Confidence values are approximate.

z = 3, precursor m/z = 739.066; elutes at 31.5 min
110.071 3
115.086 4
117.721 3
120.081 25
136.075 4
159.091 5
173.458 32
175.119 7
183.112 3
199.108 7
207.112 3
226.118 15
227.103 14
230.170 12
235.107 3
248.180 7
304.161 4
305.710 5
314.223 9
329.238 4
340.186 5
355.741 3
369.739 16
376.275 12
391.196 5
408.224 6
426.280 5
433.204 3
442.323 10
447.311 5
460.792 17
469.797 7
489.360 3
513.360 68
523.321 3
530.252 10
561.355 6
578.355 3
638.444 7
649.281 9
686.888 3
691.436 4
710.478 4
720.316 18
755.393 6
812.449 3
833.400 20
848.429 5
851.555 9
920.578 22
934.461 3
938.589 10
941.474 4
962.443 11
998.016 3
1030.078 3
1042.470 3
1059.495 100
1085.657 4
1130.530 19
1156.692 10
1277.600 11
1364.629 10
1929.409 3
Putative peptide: (+229.16)-VLAPQISFAPEIASEEER
Reliability: 99%
Alternatives: nothing close
PTMs: a TMT 6/10/11-plex tag on the N-terminus
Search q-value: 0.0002
Source protein: Ribosyldihydronicotinamide dehydrogenase [quinone] (NQO2, P16083)
Ions assigned: 1059.495 is y(9), 513.360 is b(3), 120.081 is imm F, 920.578 is b(7)-H2O, 833.400 is y(7), 1130.530 is y(10), 720.316 is y(6), 226.118 is int. PQ, 227.103 is int. PE, 230.170 is tag ion, 962.443 is y(8), 1277.600 is y(11), 938.589 is b(7), 1364.629 is y(12), 1156.692 is b(9), 530.252 is y(9)²⁺, 442.323 is b(2), 649.281 is y(5), 851.555 is b(6), 175.119 is y(1), 199.108 is int. PE-CO, 340.186 is int. PEI, 1085.657 is b(8), 304.161 is y(2), 329.238 is b(1), 235.107 is int. SF, 433.204 is y(3), 207.112 is int. SF-CO, 1042.470 is y(9)-NH3

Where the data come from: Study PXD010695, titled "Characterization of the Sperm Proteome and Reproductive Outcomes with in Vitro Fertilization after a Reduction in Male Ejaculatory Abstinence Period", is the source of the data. Sample from Homo sapiens. Recorded for this sample: material: sperm from semen; clinical group: normal. Proteins were cut into peptides with trypsin. Recorded with HCD fragmentation (instrument: Orbitrap Fusion).